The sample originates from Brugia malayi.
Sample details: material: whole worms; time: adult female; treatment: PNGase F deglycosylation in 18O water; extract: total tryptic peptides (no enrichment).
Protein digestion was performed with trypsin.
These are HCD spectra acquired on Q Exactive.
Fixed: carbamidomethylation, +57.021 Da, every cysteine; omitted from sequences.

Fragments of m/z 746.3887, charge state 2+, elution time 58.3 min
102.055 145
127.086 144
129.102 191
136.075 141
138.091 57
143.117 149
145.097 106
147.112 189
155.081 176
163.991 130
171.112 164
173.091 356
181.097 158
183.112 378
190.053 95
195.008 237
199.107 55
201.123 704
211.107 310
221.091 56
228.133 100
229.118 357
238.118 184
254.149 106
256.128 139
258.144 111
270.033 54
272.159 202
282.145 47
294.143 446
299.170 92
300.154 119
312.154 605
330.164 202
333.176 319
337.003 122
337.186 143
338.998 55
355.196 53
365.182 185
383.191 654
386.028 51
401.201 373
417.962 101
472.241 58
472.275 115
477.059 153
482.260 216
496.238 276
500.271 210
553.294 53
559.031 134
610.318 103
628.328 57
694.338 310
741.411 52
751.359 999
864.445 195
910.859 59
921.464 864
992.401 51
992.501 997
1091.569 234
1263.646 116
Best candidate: EVTAVAGIGPTYGEK (99%)
Monoisotopic mass: 1490.7617 Da; Cleavages seen: 11 of 14; Protein match: Barrier-to-autointegration factor 1 (Bma-baf-1, A0A0K0J385); Position in protein: 20-34; Species: Brugia malayi; Measured neutral mass: 1490.763 Da; Residues the ladder does not order: E1-V2, P10-T11, G13-E14
Annotated peaks:
102.055 → a1
127.086 → int GP-CO
129.102 → y1-H2O
136.075 → imm Y
143.117 → int AV-CO
145.097 → int TA-CO
147.112 → y1
155.081 → int GP
171.112 → int AV
173.091 → int TA
181.097 → int PT-H2O
199.107 → int PT
201.123 → a2
211.107 → b2-H2O
221.091 → int YG
228.133 → int VAG
229.118 → b2
238.118 → int GPT-H2O
254.149 → int VTA-H2O
256.128 → int GPT
258.144 → y2-H2O
272.159 → int VTA
299.170 → int AVAG
312.154 → b3-H2O
330.164 → b3
333.176 → y3
383.191 → b4-H2O
401.201 → b4
472.275 → a5
482.260 → b5-H2O
496.238 → y4
500.271 → b5
553.294 → b6-H2O
610.318 → b7-H2O
628.328 → b7
694.338 → y6
741.411 → b8
751.359 → y7
864.445 → y8
921.464 → y9
992.501 → y10
1091.569 → y11
1263.646 → y13